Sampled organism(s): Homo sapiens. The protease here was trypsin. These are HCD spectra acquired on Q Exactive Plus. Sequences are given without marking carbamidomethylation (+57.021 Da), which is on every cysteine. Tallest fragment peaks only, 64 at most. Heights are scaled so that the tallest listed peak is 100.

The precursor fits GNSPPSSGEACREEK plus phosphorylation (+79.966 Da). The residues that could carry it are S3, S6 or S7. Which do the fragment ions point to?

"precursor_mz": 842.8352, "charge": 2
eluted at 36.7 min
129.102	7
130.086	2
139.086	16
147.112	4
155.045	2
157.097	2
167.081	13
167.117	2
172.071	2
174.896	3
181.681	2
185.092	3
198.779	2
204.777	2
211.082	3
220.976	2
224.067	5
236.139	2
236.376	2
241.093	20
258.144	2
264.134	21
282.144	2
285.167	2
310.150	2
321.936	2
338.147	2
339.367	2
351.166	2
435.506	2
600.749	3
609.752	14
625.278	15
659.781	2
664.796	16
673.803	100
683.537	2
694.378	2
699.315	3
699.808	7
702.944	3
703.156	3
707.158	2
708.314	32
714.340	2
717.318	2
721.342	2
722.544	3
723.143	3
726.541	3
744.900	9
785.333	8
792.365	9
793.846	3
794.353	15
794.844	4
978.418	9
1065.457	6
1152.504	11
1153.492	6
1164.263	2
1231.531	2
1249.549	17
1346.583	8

S3 is the site: GNS[Phospho]PPSSGEACREEK. There is a fit between y11^2 at 625.278, y12^2 at 673.803 and y11 at 1249.549 and S3, and none between y11^2 at 625.278, y12^2 at 673.803 and y11 at 1249.549 and S6. Take y11^2 at 625.278, y12^2 at 673.803 and y11 at 1249.549: this evidence fits S3 and not S7.

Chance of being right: 0.99
Interpreted peaks:
147.112,y1
721.342,y5
792.365,y6
978.418,y8
1065.457,y9
1152.504,y10
1249.549,y11
625.278,y11^2
1346.583,y12
673.803,y12^2
172.071,b2
129.102,y1-18
130.086,y1-17
258.144,y2-18
1231.531,y11-18
664.796,y12-18^2
708.314,y13-98^2
155.045,b2-17
241.093,b3-98
338.147,b4-98
793.846,precursor-98^2
157.097,int(PS-28)
167.081,int(PS-18)
185.092,int(PS)
264.134,int(PPS-18)
282.144,int(PPS)